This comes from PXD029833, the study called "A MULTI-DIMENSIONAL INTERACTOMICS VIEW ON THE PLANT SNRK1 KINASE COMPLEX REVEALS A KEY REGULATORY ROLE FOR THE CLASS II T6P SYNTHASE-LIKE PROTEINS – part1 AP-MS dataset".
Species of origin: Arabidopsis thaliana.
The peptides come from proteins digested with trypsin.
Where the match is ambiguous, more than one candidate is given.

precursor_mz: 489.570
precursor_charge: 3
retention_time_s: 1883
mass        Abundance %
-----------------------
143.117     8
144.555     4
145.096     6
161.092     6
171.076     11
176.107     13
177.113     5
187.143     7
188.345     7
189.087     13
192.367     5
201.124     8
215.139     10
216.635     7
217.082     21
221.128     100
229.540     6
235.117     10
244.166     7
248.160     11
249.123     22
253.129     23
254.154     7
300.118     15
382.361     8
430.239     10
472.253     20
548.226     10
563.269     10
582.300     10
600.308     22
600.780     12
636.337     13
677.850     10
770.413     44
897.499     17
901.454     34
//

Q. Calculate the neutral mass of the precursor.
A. First m/z − 1.00728, then × 3: 1465.688 Da.

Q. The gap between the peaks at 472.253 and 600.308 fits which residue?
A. They sit 128.055 apart, and that matches glutamine (Q) (residue mass 128.059).

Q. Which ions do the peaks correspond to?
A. y2 (248.160); y4 (472.253); y5 (600.308); y7 (770.413); y8 (901.454); b2 (249.123); y5-H2O (582.300); y11-H2O 2+ (600.780); a2 (221.128); internal TS-CO (161.092); internal TS-H2O (171.076); internal TS (189.087); internal SE (217.082)

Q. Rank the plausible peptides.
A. TFTSEMGLQSHTK (99%)

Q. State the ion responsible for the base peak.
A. m/z 221.128 is labelled a2, which refers to the first 2 residues (TF), charge 1+, minus CO.